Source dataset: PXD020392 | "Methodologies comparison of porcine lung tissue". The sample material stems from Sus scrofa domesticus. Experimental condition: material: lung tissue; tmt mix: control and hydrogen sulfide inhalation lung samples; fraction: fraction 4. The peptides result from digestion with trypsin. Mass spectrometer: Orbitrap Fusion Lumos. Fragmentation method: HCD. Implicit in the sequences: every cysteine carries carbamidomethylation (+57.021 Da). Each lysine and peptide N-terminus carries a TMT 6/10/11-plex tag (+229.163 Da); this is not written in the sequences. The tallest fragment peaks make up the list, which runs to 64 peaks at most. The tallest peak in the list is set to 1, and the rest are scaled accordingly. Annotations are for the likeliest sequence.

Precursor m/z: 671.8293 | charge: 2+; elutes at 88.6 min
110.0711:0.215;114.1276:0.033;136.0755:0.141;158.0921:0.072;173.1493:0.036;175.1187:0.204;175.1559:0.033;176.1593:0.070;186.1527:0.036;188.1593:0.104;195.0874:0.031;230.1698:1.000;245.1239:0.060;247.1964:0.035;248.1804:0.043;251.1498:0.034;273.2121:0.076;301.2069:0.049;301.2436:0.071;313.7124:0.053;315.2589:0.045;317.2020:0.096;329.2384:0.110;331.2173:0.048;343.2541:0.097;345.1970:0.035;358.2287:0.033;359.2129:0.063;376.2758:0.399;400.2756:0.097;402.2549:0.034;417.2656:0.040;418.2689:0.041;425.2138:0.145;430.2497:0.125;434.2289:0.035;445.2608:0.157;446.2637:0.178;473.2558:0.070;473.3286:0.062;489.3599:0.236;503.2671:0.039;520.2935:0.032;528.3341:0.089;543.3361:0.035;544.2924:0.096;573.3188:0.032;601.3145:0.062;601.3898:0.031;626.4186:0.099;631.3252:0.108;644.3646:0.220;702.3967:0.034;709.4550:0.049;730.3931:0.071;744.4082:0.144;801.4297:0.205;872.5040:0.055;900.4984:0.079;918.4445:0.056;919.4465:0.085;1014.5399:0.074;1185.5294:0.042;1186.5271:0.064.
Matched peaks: 175.1187 (y1 +R) | 425.2138 (y3 +YS) | 301.2069 (b1 +A) | 430.2497 (b2 +E) | 543.3361 (b3 +I) | 918.4445 (b6 +EMD) | 158.0921 (y1-NH3) | 245.1239 (y2-NH3) | 273.2121 (a1) | 402.2549 (a2) | 136.0755 (imm Y) | 230.1698 (intact tag)
Shortlist:
  AEIEMDYSR, 95%
Precursor mass error: +0.2 ppm
Explained intensity: 31%
Bonds covered: 5 of 8
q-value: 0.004
Residues the ladder does not order: E4-D6, Y7-S8